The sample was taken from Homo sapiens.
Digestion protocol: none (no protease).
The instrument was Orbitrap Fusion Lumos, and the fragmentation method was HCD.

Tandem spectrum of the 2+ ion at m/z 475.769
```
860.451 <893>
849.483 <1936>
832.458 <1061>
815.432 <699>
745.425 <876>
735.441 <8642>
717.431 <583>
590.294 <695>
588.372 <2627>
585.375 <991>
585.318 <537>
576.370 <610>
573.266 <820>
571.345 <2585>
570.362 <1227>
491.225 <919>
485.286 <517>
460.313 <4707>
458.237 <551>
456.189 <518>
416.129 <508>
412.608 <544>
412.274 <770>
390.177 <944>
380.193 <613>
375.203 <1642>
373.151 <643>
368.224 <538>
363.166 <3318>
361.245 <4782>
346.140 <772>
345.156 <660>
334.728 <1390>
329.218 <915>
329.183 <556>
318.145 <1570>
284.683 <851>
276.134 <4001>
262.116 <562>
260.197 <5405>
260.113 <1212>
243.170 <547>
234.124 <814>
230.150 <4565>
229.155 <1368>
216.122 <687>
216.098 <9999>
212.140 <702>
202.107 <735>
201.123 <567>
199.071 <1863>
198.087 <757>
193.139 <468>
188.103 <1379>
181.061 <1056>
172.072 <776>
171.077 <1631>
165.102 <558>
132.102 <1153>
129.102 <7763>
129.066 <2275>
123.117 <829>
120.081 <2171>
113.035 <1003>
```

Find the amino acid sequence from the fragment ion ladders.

The precursor's neutral mass is 949.523 Da, given m/z 475.769 and charge 2+.

From the C-terminus, the y series, with water plus one proton (19.018) as its origin:
y1 132.102: +113.084 = L/I
y2 260.197: +128.095 = K
y3 361.245: +101.048 = T
y4 460.313: +99.068 = V
y5 588.372: +128.059 = Q
y6 735.441: +147.069 = F
y7 849.483: +114.042 = N
Whole peptide (MH+) minus the last y ion: 101.05 = T

b series, N-terminal residue first, counted from a proton (1.007):
b2 216.098: +215.091 = maybe N + T, or Q + S; order not shown
b3 363.166: +147.068 = F
b4 491.225: +128.059 = Q
b5 590.294: +99.069 = V
End of the b ladder to MH+ - H2O: 342.23 = residues not identified by this step

The spectrum is assigned to TNFQVTKL, calculated mass 949.523 Da. Caveat: nothing in these steps tells L from I.

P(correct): 99%
Ion assignments:
132.102 y1
260.197 y2
361.245 y3
460.313 y4
588.372 y5
735.441 y6
368.224 y6²⁺
849.483 y7
216.098 b2
363.166 b3
491.225 b4
590.294 b5
243.170 y2-NH3
570.362 y5-H2O
571.345 y5-NH3
717.431 y6-H2O
832.458 y7-NH3
198.087 b2-H2O
199.071 b2-NH3
345.156 b3-H2O
346.140 b3-NH3
573.266 b5-NH3
188.103 a2
201.123 internal VT
212.140 internal TK-H2O
230.150 internal TK
276.134 internal FQ
329.183 internal QVT
329.218 internal VTK
375.203 internal FQV
390.177 internal NFQ
120.081 imm. F